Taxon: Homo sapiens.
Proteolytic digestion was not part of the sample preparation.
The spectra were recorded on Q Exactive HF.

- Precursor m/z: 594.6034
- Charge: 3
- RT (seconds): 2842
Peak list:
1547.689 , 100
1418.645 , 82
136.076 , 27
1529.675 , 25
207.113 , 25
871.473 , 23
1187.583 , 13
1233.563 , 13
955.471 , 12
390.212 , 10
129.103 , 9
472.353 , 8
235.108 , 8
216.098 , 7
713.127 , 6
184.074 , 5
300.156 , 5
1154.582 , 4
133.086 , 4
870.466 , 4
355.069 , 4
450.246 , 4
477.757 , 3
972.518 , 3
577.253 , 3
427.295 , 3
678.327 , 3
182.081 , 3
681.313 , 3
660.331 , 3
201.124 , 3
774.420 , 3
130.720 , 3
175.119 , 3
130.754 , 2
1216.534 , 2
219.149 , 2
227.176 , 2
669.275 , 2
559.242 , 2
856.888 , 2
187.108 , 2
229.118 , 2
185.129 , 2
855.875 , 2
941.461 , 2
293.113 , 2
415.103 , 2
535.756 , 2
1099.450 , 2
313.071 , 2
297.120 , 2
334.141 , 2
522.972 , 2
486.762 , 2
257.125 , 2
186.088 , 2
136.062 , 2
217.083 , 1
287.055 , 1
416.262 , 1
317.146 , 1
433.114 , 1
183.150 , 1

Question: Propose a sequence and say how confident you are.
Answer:
  AYEGQYDAYRDQFR 0.99

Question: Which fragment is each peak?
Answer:
1547.69,y12
1418.65,y11
136.08,immonium Y
1529.68,y12-H2O
207.11,a2
1233.56,y9
955.47,y7
235.11,b2
450.25,y3
681.31,y10++
175.12,y1
1216.53,y9-NH3
855.88,y13++
293.11,int(YE)
535.76,y8++
186.09,int(GQ)